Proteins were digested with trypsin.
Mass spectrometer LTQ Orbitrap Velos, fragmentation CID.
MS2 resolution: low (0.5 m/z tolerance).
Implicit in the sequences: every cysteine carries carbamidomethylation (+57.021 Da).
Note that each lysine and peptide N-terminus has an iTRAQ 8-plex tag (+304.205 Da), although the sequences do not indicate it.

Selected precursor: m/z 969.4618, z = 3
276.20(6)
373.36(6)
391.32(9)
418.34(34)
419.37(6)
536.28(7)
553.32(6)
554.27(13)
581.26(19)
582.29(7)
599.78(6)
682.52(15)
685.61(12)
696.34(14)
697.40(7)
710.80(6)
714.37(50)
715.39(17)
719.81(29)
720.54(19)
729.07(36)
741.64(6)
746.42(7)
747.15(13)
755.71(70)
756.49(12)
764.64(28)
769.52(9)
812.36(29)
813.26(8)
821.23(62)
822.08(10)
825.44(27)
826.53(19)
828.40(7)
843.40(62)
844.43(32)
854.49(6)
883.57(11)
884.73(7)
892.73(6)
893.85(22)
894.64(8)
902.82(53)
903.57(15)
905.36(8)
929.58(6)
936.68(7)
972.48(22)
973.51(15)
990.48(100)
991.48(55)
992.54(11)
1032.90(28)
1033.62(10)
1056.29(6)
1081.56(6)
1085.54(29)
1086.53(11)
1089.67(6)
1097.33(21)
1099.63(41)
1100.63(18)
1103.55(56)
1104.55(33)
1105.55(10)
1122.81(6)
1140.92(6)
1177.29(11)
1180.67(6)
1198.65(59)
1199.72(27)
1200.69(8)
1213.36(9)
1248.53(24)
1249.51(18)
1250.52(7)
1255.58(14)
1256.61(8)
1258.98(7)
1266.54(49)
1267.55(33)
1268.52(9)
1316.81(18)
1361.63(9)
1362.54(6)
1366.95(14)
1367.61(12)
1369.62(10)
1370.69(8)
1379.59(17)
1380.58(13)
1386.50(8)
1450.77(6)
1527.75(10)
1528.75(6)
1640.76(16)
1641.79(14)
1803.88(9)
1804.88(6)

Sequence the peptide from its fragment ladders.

The precursor's neutral mass is 2905.364 Da, given m/z 969.4618 and charge 3+.

y series from the C-terminal end, starting value H2O + H+ (19.018):
y2 276.20: +257.18 = a gap that fits A + W, or C(+57.02) + P, or E + Q, or R + T (order open)
y3 391.32: +115.12 = D
y4 554.27: +162.95 = Y
y5 714.37: +160.10 = C(+57.02)
y6 843.40: +129.03 = E
y7 990.48: +147.08 = F
y8 1103.55: +113.07 = L/I
y9 1266.54: +162.99 = Y
y10 1379.59: +113.05 = L/I
y11 1450.77: +71.18 = A
Spacing between the final y ion and MH+: 1455.60 = an open gap

Stepping through the b ions from the N-terminus, beginning from a proton (1.007):
b1 418.34: +417.33 = L/I with the terminal +304.21
b3 682.52: +264.18 = a gap that fits T + Y (order open)
b 883.57: +201.05 = a gap that fits N + S (order open)
b 1099.63: +216.06 = a gap that fits D + T, or E + S (order open)
b 1198.65: +99.02 = V
b 1255.58: +56.93 = G
b 1369.62: +114.04 = N
b 1527.75: +158.13 = a gap that fits A + S, or G + T (order open)
b 1640.76: +113.01 = L/I
b 1803.88: +163.12 = Y

Across the two ladders, b 1369.62 to the complement of y 1450.77: 86.99 = S

Result: L<gap 264.18><gap 201.05><gap 216.06>VGNSALYLFECYD<gap 257.18>, incomplete where a mass is shown. Mass does not tell L from I, so L stands for either.

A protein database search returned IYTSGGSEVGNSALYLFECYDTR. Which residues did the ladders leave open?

- YT: calculated 264.111, observed 264.18
- SGG: calculated 201.075, observed 201.05
- SE: calculated 216.075, observed 216.06
- TR: calculated 257.149, observed 257.18
Total: 2905.375 Da calculated, 2905.364 Da from the precursor.

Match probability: 0.99
Interpreted peaks: 990.48 [y7]; 755.71 [b13-H2O^2+]; 843.40 [y6]; 821.23 [b14^2+]; 1198.65 [b9]; 1103.55 [y8]; 991.48 [y7 13C]; 902.82 [b15^2+]; 714.37 [y5]; 1266.54 [y9]; 1099.63 [b8]; 729.07 [b12^2+]; 418.34 [b1]; 1267.55 [y9 13C]; 1104.55 [y8 13C]; 844.43 [y6 13C]; 1085.54 [y8-H2O]; 764.64 [b13^2+]; 1032.90 [b17^2+]; 1199.72 [b9 13C]; 825.44 [y6-H2O]; 1248.53 [y9-H2O]; 972.48 [y7-H2O]; 1097.33 [b18^2+]; 1249.51 [y9-H2O 13C]; 1100.63 [b8 13C]; 715.39 [y5 13C]; 1379.59 [y10]; 1640.76 [b14]; 973.51 [y7-H2O 13C]; 682.52 [b3]; 1641.79 [b14 13C]; 1366.95 [b22^2+]; 696.34 [y5-H2O]; 1255.58 [b10]; 554.27 [y4]; 1380.58 [y10 13C]; 685.61 [b11^2+]; 1177.29 [b19^2+]; 883.57 [b6]; 1527.75 [b13]; 1369.62 [b11]; 769.52 [b4 or y12^2+]; 1361.63 [y10-H2O]; 1803.88 [b15]; 391.32 [y3]; 1370.69 [b11 13C]; 1256.61 [b10 13C]; 536.28 [y4-H2O]; 884.73 [b6 13C]; 1450.77 [y11]; 276.20 [y2]; 373.36 [y3-H2O]; 1528.75 [b13 13C]; 419.37 [b1 13C]; 1804.88 [b15 13C]; 1081.56 [b8-H2O]; 1362.54 [y10-H2O 13C]; 1180.67 [b9-H2O]